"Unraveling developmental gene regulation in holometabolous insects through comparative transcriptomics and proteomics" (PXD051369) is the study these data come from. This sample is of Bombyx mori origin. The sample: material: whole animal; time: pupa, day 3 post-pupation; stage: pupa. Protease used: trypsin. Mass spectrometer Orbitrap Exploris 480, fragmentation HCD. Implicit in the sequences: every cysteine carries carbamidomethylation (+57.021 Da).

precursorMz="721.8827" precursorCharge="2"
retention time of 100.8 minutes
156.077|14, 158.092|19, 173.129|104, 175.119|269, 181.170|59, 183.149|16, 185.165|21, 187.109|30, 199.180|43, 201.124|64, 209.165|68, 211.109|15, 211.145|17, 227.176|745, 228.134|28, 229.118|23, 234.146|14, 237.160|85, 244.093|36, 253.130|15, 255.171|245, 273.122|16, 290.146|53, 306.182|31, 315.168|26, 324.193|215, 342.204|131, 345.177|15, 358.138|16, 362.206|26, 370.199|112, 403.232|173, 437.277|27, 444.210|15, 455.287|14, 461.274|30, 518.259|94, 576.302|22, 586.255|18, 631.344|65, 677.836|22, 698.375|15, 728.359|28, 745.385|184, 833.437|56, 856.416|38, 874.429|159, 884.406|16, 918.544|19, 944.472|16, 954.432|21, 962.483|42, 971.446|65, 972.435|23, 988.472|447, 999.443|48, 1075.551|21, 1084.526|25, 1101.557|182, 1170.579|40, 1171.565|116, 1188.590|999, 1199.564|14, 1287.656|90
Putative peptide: (+42.01)-LVSLNENLDIDR
P(correct): 75%
Assignments:
156.077|14 "n/a", 158.092|19 "y1-NH3+", 173.129|104 "internal-SL-CO", 175.119|269 "y1+", 181.170|59 "n/a", 183.149|16 "n/a", 185.165|21 "n/a", 187.109|30 "internal-VS", 199.180|43 "n/a", 201.124|64 "internal-SL", 209.165|68 "n/a", 211.109|15 "n/a", 211.145|17 "n/a", 227.176|745 "a2+", 228.134|28 "internal-LN", 229.118|23 "internal-LD", 234.146|14 "n/a", 237.160|85 "b2-H2O+", 244.093|36 "internal-NE", 253.130|15 "n/a", 255.171|245 "b2+", 273.122|16 "y2-NH3+", 290.146|53 "y2+", 306.182|31 "n/a", 315.168|26 "internal-SLN", 324.193|215 "b3-H2O+", 342.204|131 "b3+", 345.177|15 "n/a", 358.138|16 "internal-NEN", 362.206|26 "n/a", 370.199|112 "n/a", 403.232|173 "y3+", 437.277|27 "b4-H2O+", 444.210|15 "internal-SLNE", 455.287|14 "b4+", 461.274|30 "n/a", 518.259|94 "y4+", 576.302|22 "n/a", 586.255|18 "n/a", 631.344|65 "y5+", 677.836|22 "n/a", 698.375|15 "b6+", 728.359|28 "y6-NH3+", 745.385|184 "y6+", 833.437|56 "n/a", 856.416|38 "y7-H2O+", 874.429|159 "y7+", 884.406|16 "n/a", 918.544|19 "n/a", 944.472|16 "n/a", 954.432|21 "n/a", 962.483|42 "n/a", 971.446|65 "y8-NH3+", 972.435|23 "n/a", 988.472|447 "y8+", 999.443|48 "n/a", 1075.551|21 "n/a", 1084.526|25 "y9-NH3+", 1101.557|182 "y9+", 1170.579|40 "y10-H2O+", 1171.565|116 "y10-NH3+", 1188.590|999 "y10+", 1199.564|14 "n/a", 1287.656|90 "y11+"